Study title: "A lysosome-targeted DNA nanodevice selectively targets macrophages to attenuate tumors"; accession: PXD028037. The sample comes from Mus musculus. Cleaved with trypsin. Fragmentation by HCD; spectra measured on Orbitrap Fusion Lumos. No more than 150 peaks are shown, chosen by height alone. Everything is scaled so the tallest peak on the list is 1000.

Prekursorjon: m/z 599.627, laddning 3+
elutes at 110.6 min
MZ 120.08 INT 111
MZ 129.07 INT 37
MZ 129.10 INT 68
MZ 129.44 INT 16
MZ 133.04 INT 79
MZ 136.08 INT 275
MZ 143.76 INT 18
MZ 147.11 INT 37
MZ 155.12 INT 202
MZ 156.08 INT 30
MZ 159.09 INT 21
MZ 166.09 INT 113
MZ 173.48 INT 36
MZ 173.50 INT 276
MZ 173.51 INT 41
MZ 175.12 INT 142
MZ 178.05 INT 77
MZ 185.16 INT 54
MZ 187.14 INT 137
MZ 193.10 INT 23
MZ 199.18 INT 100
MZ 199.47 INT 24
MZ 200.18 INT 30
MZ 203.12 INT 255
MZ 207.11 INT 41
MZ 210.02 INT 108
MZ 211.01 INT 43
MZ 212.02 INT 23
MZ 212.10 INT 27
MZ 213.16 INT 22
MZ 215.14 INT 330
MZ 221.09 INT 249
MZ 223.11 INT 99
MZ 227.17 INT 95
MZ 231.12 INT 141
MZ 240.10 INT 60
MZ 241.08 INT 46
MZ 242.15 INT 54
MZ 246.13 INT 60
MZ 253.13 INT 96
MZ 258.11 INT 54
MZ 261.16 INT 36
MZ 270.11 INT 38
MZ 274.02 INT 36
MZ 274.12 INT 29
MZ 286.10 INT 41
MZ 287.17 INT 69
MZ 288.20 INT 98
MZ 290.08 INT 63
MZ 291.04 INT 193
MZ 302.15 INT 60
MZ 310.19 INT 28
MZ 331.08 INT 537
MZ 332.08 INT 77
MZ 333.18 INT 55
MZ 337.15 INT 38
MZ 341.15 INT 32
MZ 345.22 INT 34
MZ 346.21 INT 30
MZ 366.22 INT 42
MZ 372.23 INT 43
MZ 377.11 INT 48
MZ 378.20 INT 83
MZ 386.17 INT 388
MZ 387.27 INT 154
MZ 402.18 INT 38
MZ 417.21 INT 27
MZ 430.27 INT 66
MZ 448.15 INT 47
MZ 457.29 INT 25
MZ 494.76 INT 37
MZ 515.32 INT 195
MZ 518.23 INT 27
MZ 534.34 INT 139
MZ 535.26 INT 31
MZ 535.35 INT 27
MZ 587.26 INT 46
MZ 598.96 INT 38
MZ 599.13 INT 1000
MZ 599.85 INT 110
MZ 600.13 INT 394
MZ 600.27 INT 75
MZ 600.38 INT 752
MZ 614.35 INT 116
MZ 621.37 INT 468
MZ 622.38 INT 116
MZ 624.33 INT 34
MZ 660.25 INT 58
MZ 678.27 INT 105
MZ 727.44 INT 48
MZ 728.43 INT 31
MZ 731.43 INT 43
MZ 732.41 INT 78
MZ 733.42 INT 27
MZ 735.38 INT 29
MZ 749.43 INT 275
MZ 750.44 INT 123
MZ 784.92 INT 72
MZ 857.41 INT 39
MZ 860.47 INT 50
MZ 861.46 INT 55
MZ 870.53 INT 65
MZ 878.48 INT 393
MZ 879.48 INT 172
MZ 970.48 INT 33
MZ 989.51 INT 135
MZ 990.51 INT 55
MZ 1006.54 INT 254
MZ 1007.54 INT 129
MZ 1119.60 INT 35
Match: VMASEC(+57.02)IQEQSFVIR
Probability correct: 99%
Other candidates: n/a
Elemental formula: C76H125N21O25S2 | Monoisotopic mass: 1795.8597 Da | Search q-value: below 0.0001 | From protein: Integrin beta-2 (Itgb2, P11835) | Protein positions: 416-430 | Species: Mus musculus
Ion assignments:
F immonium: 120.08
C(cam) immonium: 133.04
y1: 175.12
a2: 203.12
b2: 231.12
y2: 288.20
b3: 302.15
y6-H2O++: 366.22
int. SEC(+57.02): 377.11
int. QEQ: 386.17
y3: 387.27
int. C(+57.02)IQ: 402.18
int. ASEC(+57.02): 448.15
y8-H2O++: 494.76
b5: 518.23
y4: 534.34
y4 isotope: 535.35
y5: 621.37
y5 isotope: 622.38
b6-H2O: 660.25
b6: 678.27
y6-H2O: 731.43
y6-NH3: 732.41
y6-NH3 isotope: 733.42
y6: 749.43
y6 isotope: 750.44
y7-H2O: 860.47
y7-NH3: 861.46
y7: 878.48
y7 isotope: 879.48
y8-NH3: 989.51
y8-NH3 isotope: 990.51
y8: 1006.54
y8 isotope: 1007.54
y9: 1119.60